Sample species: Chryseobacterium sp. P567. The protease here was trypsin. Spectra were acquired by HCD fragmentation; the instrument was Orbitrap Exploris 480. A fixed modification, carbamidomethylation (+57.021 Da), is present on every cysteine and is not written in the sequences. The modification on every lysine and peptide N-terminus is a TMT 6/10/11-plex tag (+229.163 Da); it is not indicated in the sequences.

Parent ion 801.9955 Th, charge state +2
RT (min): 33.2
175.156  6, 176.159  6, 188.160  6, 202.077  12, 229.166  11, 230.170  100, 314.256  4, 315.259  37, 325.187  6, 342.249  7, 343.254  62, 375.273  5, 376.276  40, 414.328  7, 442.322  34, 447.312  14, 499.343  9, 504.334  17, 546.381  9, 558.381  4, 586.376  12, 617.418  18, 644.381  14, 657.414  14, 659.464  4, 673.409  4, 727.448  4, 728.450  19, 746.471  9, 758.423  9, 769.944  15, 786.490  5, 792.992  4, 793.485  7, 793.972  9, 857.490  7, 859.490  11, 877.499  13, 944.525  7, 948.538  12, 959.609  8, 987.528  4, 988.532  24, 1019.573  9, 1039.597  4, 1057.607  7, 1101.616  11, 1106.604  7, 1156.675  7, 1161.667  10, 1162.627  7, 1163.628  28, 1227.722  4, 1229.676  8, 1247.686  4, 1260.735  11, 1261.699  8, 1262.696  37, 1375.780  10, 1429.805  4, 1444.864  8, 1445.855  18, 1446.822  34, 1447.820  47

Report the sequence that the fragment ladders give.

A neutral mass of 1601.976 Da follows from the precursor at m/z 801.9955 with charge 2+.

From a start of water plus a proton (19.018), the y ions read from the C-terminal end:
y1 376.276: +357.258 = K(+229.16)
y2 447.312: +71.036 = A
y3 546.381: +99.069 = V
y4 659.464: +113.083 = L/I
y 959.609: +300.145 = a gap, not read here
y 1161.667: +202.058 = perhaps A + M, or D + S (order unknown)
y 1260.735: +99.068 = V
MH+ exceeds the last y ion by 342.25, corresponding to L/I with the terminal +229.16

Reading from the N-terminal end, the b series starts at a proton (1.007):
b1 343.254: +342.247 = L/I with the terminal +229.16
b2 442.322: +99.068 = V
b4 644.381: +202.059 = perhaps A + M, or D + S (order unknown)
b5 758.423: +114.042 = N
b6 857.490: +99.067 = V
b7 944.525: +87.035 = S
b8 1057.607: +113.082 = L/I
b9 1156.675: +99.068 = V
b10 1227.722: +71.047 = A
Last b ion to whole peptide (MH+, less water): 357.25 = K(+229.16)

What the steps support is LV[gap 202.059]NVSLVAK; they leave the rest open. Each L may be isoleucine.

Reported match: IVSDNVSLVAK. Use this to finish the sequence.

202.059 Da is SD, whose residues add up to 202.059.
The whole peptide comes to 1601.976 Da, against 1601.976 measured.

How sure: high, 99%
Peaks accounted for: 230.170 = intact tag | 315.259 = a1 | 343.254 = b1 | 376.276 = y1 | 414.328 = a2 | 442.322 = b2 | 447.312 = y2 | 546.381 = y3 | 644.381 = b4 | 659.464 = y4 | 758.423 = b5 | 792.992 = prec-18^2 | 793.485 = prec-17^2 | 857.490 = b6 | 944.525 = b7 | 959.609 = y7 | 1039.597 = b8-18 | 1057.607 = b8 | 1156.675 = b9 | 1161.667 = y9 | 1227.722 = b10 | 1260.735 = y10